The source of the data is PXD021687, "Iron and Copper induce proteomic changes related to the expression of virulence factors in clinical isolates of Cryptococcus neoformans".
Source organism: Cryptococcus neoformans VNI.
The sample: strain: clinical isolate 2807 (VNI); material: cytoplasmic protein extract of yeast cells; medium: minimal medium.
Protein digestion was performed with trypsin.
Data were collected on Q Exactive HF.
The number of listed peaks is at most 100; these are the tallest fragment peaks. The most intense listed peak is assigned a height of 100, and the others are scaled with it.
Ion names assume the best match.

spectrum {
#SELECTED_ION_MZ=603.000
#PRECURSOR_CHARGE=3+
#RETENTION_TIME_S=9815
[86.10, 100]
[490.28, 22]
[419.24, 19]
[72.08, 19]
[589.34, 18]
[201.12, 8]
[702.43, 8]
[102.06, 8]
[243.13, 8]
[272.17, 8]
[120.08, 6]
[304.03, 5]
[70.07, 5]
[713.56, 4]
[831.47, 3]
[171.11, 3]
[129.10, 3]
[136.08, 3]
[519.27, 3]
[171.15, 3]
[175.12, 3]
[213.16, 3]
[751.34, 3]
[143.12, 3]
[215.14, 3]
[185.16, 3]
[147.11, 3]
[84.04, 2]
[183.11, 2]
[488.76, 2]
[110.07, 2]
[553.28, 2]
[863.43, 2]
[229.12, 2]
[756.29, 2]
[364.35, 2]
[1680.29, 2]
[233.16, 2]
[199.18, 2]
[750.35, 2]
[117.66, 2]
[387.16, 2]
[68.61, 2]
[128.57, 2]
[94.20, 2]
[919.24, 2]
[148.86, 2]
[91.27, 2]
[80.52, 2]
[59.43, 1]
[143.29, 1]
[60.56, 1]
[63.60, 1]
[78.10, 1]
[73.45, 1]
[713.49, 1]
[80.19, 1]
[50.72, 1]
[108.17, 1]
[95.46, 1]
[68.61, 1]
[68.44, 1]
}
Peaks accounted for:
175.12 → y1+ +R
272.17 → y2+ +P
419.24 → y3+ +F
490.28 → y4+ +A
589.34 → y5+ +V
702.43 → y6+ +L
831.47 → y7+ +E
519.27 → b5+
750.35 → b8+ +SSG
863.43 → b9+ +L
488.76 → b10++ +L
553.28 → b11++ +E
143.12 → internal GL-CO
171.11 → internal GL
183.11 → internal LS-H2O
185.16 → internal LV-CO
201.12 → internal LS
213.16 → internal LV
215.14 → internal LE-CO
243.13 → internal LE
70.07 → imm(P)
72.08 → imm(V)
84.04 → imm(E-H2O)
86.10 → imm(L/I)
102.06 → imm(E)
110.07 → imm(H)
120.08 → imm(F)
Peptide: HNGPLSSGLLELVAFPR, very high
Modified residues: none
From protein: Glucose-methanol-choline oxidoreductase (CNAG_05258, J9VS38)
Location: 351-367
Species: Cryptococcus neoformans
Cleavage: one end was not made by the enzyme
Stretches of unproven order: H1-L5, S6-G8